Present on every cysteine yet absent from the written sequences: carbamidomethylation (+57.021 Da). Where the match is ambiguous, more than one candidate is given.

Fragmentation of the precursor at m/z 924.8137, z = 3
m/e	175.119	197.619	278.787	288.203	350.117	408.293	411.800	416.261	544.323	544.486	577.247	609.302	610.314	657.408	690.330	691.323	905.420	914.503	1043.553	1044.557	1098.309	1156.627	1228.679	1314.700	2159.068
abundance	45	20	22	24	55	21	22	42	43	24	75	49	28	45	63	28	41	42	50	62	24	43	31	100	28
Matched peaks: [(175.119, "y(1)"), (288.203, "y(2)"), (350.117, "b(2)"), (416.261, "y(3)"), (544.323, "y(4)"), (577.247, "b(4)"), (657.408, "y(5)"), (690.330, "b(5)"), (905.420, "b(7)"), (914.503, "y(7)"), (1043.553, "y(8)"), (1044.557, "y(8)+i"), (1156.627, "y(9)"), (1314.700, "y(11)")]
Rank 1: [+26.0157]-YCVQLSQIQAQISALEEQLQQIR
Probability: 0.90
Modifications: an acetaldehyde adduct on the N-terminus
Theoretical neutral mass: 2771.4276 Da
Matched intensity: 71%
Order taken from the database: Y1-C2, V3-Q4, S6-Q7, I8-I12, S13-A14, E17-Q18

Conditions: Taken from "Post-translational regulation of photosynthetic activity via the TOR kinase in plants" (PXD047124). The biological material was derived from Nicotiana benthamiana. The sample: material: leaf; treatment: biotin labelling; time: 30 min; extract: streptavidin enrichment of biotinylated proteins. The peptides come from proteins digested with trypsin. MS/MS on Q Exactive, fragmentation by HCD.